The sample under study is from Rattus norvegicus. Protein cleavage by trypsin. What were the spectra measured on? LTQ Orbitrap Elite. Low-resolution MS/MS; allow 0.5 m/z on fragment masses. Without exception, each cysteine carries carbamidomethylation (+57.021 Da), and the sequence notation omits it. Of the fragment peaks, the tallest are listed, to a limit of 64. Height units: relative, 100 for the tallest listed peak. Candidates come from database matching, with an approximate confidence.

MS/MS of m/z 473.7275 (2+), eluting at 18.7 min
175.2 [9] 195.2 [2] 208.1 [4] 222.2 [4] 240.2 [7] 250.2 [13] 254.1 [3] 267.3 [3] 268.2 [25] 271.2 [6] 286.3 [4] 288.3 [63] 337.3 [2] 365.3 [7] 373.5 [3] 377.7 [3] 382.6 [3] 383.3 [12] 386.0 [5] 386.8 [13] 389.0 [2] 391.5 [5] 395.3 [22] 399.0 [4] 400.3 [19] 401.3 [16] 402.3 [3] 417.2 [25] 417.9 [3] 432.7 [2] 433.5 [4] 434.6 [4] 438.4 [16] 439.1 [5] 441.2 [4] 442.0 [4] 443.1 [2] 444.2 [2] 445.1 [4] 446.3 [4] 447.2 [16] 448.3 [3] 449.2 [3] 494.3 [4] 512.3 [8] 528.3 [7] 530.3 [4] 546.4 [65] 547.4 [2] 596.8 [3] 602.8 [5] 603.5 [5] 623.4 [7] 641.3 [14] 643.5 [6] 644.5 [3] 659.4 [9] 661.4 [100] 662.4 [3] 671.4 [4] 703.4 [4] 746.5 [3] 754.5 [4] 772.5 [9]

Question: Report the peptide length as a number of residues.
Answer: 7 residues.

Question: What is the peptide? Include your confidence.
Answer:
1. (+27.99)-EKDEELR (0.85)

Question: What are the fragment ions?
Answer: 661.4: y5, 546.4: y4, 288.3: y2, 268.2: b2-H2O, 395.3: y6++, 400.3: y3-NH3, 401.3: b3, 641.3: b5-H2O, 383.3: b3-H2O, 659.4: b5, 175.2: y1, 772.5: b6, 512.3: b4-H2O, 528.3: y4-H2O, 643.5: y5-H2O, 754.5: b6-H2O, 286.3: b2, 530.3: b4, 402.3: b3 iso1, 662.4: y5 iso1, 547.4: y4 iso1

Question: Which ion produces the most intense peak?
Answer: That peak, m/z 661.4, is y5: the last 5 residues (DEELR), charge 1+.